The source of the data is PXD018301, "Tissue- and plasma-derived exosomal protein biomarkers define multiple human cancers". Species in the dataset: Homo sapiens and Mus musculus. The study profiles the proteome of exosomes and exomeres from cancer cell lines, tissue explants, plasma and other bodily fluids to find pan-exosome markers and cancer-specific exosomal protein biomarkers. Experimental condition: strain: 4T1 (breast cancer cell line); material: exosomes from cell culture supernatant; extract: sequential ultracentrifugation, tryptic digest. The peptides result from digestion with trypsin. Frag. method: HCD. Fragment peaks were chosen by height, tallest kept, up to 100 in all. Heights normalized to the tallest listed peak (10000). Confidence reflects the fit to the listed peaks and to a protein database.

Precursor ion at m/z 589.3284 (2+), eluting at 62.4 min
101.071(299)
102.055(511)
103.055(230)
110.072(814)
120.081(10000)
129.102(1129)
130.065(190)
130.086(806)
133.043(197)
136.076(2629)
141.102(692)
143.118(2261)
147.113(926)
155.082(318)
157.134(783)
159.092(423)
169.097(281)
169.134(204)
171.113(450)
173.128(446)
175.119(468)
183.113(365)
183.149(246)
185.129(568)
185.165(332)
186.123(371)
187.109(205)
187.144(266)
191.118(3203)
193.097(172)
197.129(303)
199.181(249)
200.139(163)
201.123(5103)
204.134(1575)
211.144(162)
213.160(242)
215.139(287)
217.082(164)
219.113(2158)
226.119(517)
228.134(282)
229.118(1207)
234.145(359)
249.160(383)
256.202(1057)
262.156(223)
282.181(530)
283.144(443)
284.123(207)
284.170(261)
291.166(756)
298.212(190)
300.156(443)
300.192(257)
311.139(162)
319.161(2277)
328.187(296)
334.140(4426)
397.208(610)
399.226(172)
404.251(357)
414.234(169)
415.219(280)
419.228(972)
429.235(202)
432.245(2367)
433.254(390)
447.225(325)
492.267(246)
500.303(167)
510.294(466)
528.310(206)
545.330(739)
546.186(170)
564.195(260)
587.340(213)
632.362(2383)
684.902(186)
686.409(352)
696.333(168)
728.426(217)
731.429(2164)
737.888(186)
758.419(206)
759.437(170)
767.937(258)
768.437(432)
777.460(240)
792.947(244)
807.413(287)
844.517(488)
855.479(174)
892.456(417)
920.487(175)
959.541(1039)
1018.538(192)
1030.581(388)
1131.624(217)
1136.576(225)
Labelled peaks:
| m/z | ion |
|---|---|
| 147.113 | y1 |
| 319.161 | y2 |
| 432.245 | y3 |
| 545.330 | y4 |
| 632.362 | y5 |
| 731.429 | y6 |
| 844.517 | y7 |
| 959.541 | y8 |
| 1030.581 | y9 |
| 219.113 | b2 |
| 334.140 | b3 |
| 447.225 | b4 |
| 129.102 | y1-H2O |
| 130.086 | y1-NH3 |
| 414.234 | y3-H2O |
| 415.219 | y3-NH3 |
| 191.118 | a2 |
| 419.228 | a4 |
| 169.097 | internal-VS-H2O |
| 173.128 | internal-SI-CO |
| 183.113 | internal-SI-H2O |
| 185.165 | internal-IV-CO |
| 187.109 | internal-VS |
| 201.123 | internal-SI |
| 213.160 | internal-IV |
| 229.118 | internal-DI |
| 282.181 | internal-IVS-H2O |
| 300.156 | internal-ADI |
| 300.192 | internal-IVS |
| 328.187 | internal-DIV |
| 399.226 | internal-ILD(+57.02) |
| 120.081 | F immonium |
Leading candidate: FADIVSILD(+57.02)K, tentative; alternatively FADIVSILDK(+57.02), doubtful